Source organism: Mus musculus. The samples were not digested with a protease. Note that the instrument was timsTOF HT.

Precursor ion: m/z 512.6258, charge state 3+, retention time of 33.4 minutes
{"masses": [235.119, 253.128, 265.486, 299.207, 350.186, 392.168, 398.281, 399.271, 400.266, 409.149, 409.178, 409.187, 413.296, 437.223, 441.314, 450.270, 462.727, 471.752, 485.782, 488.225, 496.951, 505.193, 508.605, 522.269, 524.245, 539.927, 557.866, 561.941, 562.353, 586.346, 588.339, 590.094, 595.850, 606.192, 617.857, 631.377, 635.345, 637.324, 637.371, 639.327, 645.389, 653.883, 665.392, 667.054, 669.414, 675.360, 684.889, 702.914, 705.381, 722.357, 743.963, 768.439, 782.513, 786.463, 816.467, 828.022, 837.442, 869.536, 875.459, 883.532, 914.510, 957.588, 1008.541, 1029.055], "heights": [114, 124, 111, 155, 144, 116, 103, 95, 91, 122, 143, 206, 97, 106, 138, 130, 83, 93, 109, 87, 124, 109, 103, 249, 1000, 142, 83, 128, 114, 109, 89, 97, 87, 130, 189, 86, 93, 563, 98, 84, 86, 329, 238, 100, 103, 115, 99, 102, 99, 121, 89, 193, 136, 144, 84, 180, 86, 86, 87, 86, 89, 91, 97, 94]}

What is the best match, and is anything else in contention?
MVAKVGISLLSSPHP (very strong, 99%)

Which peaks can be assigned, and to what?
- 524.245: y5
- 637.324: y6
- 768.439: b8-H2O
- 617.857: y12 2+
- 299.207: int(VAK)
- 350.186: y3
- 786.463: b8
- 450.270: b9 2+
- 253.128: y2
- 235.119: y2-H2O
- 586.346: b6
- 702.914: y14 2+
- 837.442: y8

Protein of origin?
Transmembrane protein 14C (Tmem14c, Q9CQN6), residues 100 to 114.

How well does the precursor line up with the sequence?
The deviation from the calculated m/z of 512.6253 is +0.9 ppm.